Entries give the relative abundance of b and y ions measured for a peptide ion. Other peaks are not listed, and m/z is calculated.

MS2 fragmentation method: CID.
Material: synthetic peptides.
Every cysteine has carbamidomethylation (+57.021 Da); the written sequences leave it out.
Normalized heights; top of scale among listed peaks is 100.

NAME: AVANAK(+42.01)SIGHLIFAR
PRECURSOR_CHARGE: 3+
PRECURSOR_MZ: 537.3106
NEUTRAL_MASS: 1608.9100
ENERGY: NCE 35
mz | Intensity | label
:--- | :--- | :---
171.113 | 4.0 | b2
242.150 | 2.0 | b3
356.193 | 1.0 | b4
378.729 | 2.0 | y6++
393.224 | 4.0 | y3
407.240 | 5.0 | y7++
427.230 | 2.0 | b5
463.782 | 2.0 | y8++
496.270 | 1.0 | b10++
506.309 | 1.0 | y4
507.298 | 7.0 | y9++
552.812 | 1.0 | b11++
592.351 | 14.0 | y10++
597.336 | 1.0 | b6
609.354 | 2.0 | b12++
627.870 | 10.0 | y11++
684.891 | 25.0 | y12++
720.410 | 100.0 | y13++
//

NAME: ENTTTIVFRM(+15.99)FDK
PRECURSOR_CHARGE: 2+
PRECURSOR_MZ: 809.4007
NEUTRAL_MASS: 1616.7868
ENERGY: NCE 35
mz | Intensity | label
:--- | :--- | :---
556.244 | 16.7 | y4
605.300 | 16.7 | b10++
637.334 | 33.3 | y10++
687.858 | 100.0 | y11++
712.345 | 83.3 | y5
736.348 | 33.3 | b12++
744.879 | 66.7 | y12++
759.388 | 50.0 | b7
859.413 | 100.0 | y6
958.482 | 100.0 | y7
1062.558 | 33.3 | b9
1071.566 | 50.0 | y8
1172.613 | 50.0 | y9
1209.593 | 16.7 | b10
1273.661 | 16.7 | y10
1356.662 | 33.3 | b11
1471.689 | 66.7 | b12
//

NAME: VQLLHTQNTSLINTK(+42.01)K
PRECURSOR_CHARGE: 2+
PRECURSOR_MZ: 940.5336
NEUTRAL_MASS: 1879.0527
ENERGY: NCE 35
mz | Intensity | label
:--- | :--- | :---
317.218 | 16.0 | y2
341.218 | 14.0 | b3
418.266 | 12.0 | y3
454.302 | 8.0 | b4
473.782 | 3.0 | y8++
530.803 | 2.0 | y9++
532.309 | 45.0 | y4
561.799 | 3.0 | b10++
591.361 | 26.0 | b5
618.341 | 3.0 | b11++
645.393 | 27.0 | y5
692.409 | 31.0 | b6
713.886 | 62.0 | y12++
731.904 | 3.0 | b13++
758.477 | 89.0 | y6
770.428 | 26.0 | y13++
782.428 | 9.0 | b14++
820.468 | 14.0 | b7
826.970 | 46.0 | y14++
845.509 | 26.0 | y7
867.481 | 27.0 | b15++
890.999 | 8.0 | y15++
934.510 | 3.0 | b8
946.557 | 6.0 | y8
1035.558 | 10.0 | b9
1060.600 | 31.0 | y9
1122.590 | 7.0 | b10
1188.658 | 27.0 | y10
1235.674 | 24.0 | b11
1289.706 | 100.0 | y11
1348.758 | 52.0 | b12
1426.765 | 55.0 | y12
1462.801 | 18.0 | b13
1539.849 | 51.0 | y13
1563.849 | 14.0 | b14
1733.954 | 2.0 | b15
//

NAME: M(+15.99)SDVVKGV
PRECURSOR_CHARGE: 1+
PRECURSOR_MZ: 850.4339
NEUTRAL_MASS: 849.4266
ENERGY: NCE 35
mz | Intensity | label
:--- | :--- | :---
303.203 | 32.0 | y3
350.102 | 25.0 | b3
402.271 | 19.0 | y4
449.170 | 75.0 | b4
501.340 | 11.0 | y5
548.238 | 100.0 | b5
616.366 | 8.0 | y6
676.333 | 14.0 | b6
703.398 | 1.0 | y7
733.355 | 38.0 | b7
//

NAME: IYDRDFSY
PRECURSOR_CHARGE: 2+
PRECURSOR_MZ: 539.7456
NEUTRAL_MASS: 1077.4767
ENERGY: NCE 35
mz | Intensity | label
:--- | :--- | :---
182.081 | 38.0 | y1
269.113 | 34.0 | y2
277.155 | 22.0 | b2
392.182 | 11.0 | b3
405.693 | 1.0 | b6++
416.182 | 4.0 | y3
449.209 | 22.0 | b7++
483.204 | 5.0 | y7++
531.209 | 25.0 | y4
548.283 | 5.0 | b4
663.310 | 8.0 | b5
687.310 | 10.0 | y5
802.337 | 100.0 | y6
810.378 | 62.0 | b6
897.410 | 95.0 | b7
965.400 | 23.0 | y7
//

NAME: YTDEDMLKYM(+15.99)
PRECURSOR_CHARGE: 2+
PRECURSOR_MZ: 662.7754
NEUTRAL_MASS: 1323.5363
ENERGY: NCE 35
mz | Intensity | label
:--- | :--- | :---
265.118 | 27.0 | b2
329.117 | 57.0 | y2
380.145 | 11.0 | b3
408.685 | 1.0 | y6++
457.212 | 100.0 | y3
473.206 | 2.0 | y7++
498.721 | 1.0 | b8++
509.188 | 19.0 | b4
530.720 | 4.0 | y8++
570.296 | 74.0 | y4
580.252 | 3.0 | b9++
581.244 | 7.0 | y9++
624.215 | 29.0 | b5
701.336 | 50.0 | y5
755.255 | 22.0 | b6
816.363 | 63.0 | y6
868.339 | 52.0 | b7
945.406 | 26.0 | y7
996.434 | 30.0 | b8
1060.433 | 82.0 | y8
1159.498 | 23.0 | b9
1161.480 | 8.0 | y9
//

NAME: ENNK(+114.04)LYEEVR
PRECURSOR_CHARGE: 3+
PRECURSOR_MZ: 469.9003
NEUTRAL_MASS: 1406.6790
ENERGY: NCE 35
mz | Intensity | label
:--- | :--- | :---
175.119 | 18.0 | y1
244.093 | 5.0 | b2
266.640 | 6.0 | y4++
274.187 | 11.0 | y2
300.640 | 5.0 | b4++
348.172 | 84.0 | y5++
357.182 | 31.0 | b5++
358.136 | 6.0 | b3
403.230 | 30.0 | y3
404.714 | 45.0 | y6++
438.714 | 29.0 | b6++
503.235 | 12.0 | b7++
525.783 | 8.0 | y7++
532.273 | 75.0 | y4
567.757 | 25.0 | b8++
582.804 | 17.0 | y8++
600.274 | 11.0 | b4
617.291 | 8.0 | b9++
639.826 | 6.0 | y9++
695.336 | 100.0 | y5
713.358 | 9.0 | b5
808.420 | 7.0 | y6
//

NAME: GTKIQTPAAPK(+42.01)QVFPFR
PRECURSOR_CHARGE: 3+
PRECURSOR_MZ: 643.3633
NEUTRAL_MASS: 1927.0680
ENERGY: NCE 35
mz | Intensity | label
:--- | :--- | :---
399.229 | 1.0 | b8++
419.240 | 11.0 | y3
434.748 | 6.0 | b9++
483.274 | 1.0 | b10++
528.314 | 3.0 | b5
530.801 | 100.0 | y8++
566.309 | 23.0 | y4
568.327 | 4.0 | b11++
629.362 | 8.0 | b6
632.356 | 5.0 | b12++
650.364 | 2.0 | y11++
665.377 | 6.0 | y5
681.891 | 9.0 | b13++
700.888 | 6.0 | y12++
755.425 | 6.0 | b14++
764.917 | 1.0 | y13++
793.436 | 7.0 | y6
797.452 | 5.0 | b8
821.459 | 2.0 | y14++
868.489 | 37.0 | b9
877.485 | 2.0 | b16++
1060.594 | 15.0 | y8
//

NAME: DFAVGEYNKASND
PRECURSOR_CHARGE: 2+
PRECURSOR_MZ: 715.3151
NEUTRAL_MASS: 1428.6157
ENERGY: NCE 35
mz | Intensity | label
:--- | :--- | :---
248.088 | 7.1 | y2
263.103 | 17.2 | b2
334.140 | 45.5 | b3
335.120 | 17.2 | y3
406.157 | 12.1 | y4
433.208 | 30.3 | b4
470.704 | 2.0 | y8++
490.230 | 9.1 | b5
499.215 | 2.0 | y9++
512.740 | 3.0 | b9++
534.252 | 11.1 | y5
548.749 | 19.2 | y10++
584.267 | 22.2 | y11++
591.775 | 20.2 | b11++
619.272 | 25.2 | b6
648.295 | 51.5 | y6
657.802 | 15.1 | y12++
782.336 | 16.2 | b7
811.358 | 31.3 | y7
896.378 | 8.1 | b8
940.401 | 15.1 | y8
997.422 | 100.0 | y9
1024.473 | 19.2 | b9
1095.510 | 47.5 | b10
1096.491 | 41.4 | y10
1167.528 | 6.1 | y11
1182.543 | 31.3 | b11
//